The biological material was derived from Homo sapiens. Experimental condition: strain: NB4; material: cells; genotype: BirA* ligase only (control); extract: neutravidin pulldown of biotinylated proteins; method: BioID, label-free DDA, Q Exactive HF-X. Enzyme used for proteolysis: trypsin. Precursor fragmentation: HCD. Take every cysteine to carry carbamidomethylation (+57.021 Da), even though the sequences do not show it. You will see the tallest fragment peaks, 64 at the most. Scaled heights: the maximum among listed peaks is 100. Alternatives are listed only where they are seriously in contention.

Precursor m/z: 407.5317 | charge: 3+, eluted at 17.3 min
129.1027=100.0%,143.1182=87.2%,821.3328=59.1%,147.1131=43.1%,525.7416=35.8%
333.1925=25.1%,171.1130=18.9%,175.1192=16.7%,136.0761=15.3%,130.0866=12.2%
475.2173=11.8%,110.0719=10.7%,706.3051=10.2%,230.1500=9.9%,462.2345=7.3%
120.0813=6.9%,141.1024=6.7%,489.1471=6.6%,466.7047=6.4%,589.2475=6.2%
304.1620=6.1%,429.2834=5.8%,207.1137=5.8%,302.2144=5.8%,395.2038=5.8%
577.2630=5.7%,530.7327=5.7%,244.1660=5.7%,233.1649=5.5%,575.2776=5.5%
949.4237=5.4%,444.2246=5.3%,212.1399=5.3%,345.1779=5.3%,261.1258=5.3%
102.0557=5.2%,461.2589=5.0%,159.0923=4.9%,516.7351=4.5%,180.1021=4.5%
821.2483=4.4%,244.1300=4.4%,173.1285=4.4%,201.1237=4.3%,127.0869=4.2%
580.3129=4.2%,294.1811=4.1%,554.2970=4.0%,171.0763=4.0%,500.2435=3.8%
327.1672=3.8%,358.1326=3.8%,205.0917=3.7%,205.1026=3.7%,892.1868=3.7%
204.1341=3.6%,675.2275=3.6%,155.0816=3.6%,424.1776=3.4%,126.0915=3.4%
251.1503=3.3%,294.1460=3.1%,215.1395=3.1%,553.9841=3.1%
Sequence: AVTKDEDEWK (0.99)
PTMs: none | Formula: C53H81N13O20 | Theoretical neutral mass: 1219.5721 Da | Mass error: +1.0 ppm | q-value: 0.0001 | Neutral mass: 1219.573 Da
Marked peaks: 102.0557 (imm. E) | 129.1027 (y(1)-H2O) | 130.0866 (y(1)-NH3) | 143.1182 (a(2)) | 147.1131 (y(1)) | 159.0923 (imm. W) | 171.1130 (b(2)) | 173.1285 (internal VT-CO) | 201.1237 (internal VT) | 212.1399 (internal TK-H2O) | 230.1500 (internal TK) | 244.1300 (internal KD) | 244.1660 (a(3)) | 327.1672 (internal TKD-H2O) | 333.1925 (y(2)) | 345.1779 (internal TKD) | 444.2246 (y(3)-H2O) | 462.2345 (y(3)) | 466.7047 (y(7)-NH3^2) | 475.2173 (y(7)^2) | 489.1471 (internal DEDE) | 516.7351 (y(8)-H2O^2) | 525.7416 (y(8)^2) | 575.2776 (y(9)^2) | 577.2630 (y(4)) | 706.3051 (y(5)) | 821.3328 (y(6)) | 949.4237 (y(7))